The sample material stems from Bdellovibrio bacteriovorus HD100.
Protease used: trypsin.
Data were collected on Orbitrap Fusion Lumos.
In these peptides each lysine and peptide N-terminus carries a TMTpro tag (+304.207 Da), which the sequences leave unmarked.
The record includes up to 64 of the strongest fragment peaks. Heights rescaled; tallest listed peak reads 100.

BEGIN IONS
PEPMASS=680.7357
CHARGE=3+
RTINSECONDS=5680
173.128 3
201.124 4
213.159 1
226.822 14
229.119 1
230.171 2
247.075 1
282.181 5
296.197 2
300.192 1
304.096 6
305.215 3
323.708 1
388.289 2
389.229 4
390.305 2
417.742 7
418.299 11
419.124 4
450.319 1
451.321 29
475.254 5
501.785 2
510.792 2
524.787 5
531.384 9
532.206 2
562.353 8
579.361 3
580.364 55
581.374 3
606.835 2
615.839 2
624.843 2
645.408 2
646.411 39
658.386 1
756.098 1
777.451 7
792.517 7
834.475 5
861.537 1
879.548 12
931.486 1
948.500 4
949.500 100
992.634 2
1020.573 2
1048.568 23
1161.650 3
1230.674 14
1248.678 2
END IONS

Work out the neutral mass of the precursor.
The calculation (m/z − 1.00728) × 3 returns 2039.185 Da.

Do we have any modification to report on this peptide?
Negative.

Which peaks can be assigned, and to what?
{"internal LS-CO": 173.128, "internal LS": 201.124, "internal VL": 213.159, "internal LD": 229.119, "internal DM": 247.075, "internal VLS-H2O": 282.181, "internal VLS": 300.192, "internal DMG": 304.096, "tag ion": 305.215, "a1+": 390.305, "b1+": 418.299, "internal DMGD": 419.124, "y1+": 451.321, "b2+": 531.384, "y2-H2O+": 562.353, "y2+": 580.364, "b3+": 646.411, "b4+": 777.451, "y4+": 792.517, "b5+": 834.475, "y5-H2O+": 861.537, "y5+": 879.548, "b6-H2O+": 931.486, "b6+": 949.500, "y6+": 992.634, "a7+": 1020.573, "b7+": 1048.568, "b8+": 1161.650, "b9-H2O+": 1230.674, "b9+": 1248.678}

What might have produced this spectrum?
{"ILDMGDVLSLVEK": 0.99}

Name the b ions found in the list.
b1, b2, b3, b4, b5, b6, b7, b8 and b9.

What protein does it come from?
Signal recognition particle protein (srp54, Q6ML93), residues 300 to 312.

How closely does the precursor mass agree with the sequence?
Expected m/z 680.7351; deviation +0.9 ppm.

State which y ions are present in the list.
y1, y2, y4, y5 and y6.